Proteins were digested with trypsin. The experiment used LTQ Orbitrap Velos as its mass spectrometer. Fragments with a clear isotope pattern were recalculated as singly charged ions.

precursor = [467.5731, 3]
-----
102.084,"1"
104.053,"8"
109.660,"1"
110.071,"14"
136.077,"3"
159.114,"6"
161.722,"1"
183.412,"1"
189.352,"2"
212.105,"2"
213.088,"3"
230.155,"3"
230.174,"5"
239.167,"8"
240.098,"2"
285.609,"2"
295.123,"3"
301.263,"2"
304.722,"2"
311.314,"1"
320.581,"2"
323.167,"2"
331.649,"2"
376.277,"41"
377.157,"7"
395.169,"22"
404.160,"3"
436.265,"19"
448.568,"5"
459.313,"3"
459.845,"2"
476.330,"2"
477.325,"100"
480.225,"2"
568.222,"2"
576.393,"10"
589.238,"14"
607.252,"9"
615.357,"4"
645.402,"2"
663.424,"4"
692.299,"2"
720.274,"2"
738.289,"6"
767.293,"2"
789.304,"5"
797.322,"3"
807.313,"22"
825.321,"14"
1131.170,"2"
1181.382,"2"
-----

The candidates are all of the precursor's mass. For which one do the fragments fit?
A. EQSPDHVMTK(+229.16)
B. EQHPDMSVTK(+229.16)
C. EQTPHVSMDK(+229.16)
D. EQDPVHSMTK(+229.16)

Answer: B
The matched b and y ions number 3 for A, 9 for B, 1 for C and 3 for D.

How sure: very high, 99%
Assigned peaks: y1 at 376.277; y2 at 477.325; y2++ at 239.167; y3 at 576.393; y4 at 663.424; b3 at 395.169; b5 at 607.252; b6 at 738.289; b7 at 825.321; y2-H2O at 459.313; b2-H2O at 240.098; b3-H2O at 377.157; b5-H2O at 589.238; b5-H2O++ at 295.123; b6-H2O at 720.274; b7-H2O at 807.313; b7-H2O++ at 404.160; a7 at 797.322; internal PD at 213.088; immonium M at 104.053; immonium H at 110.071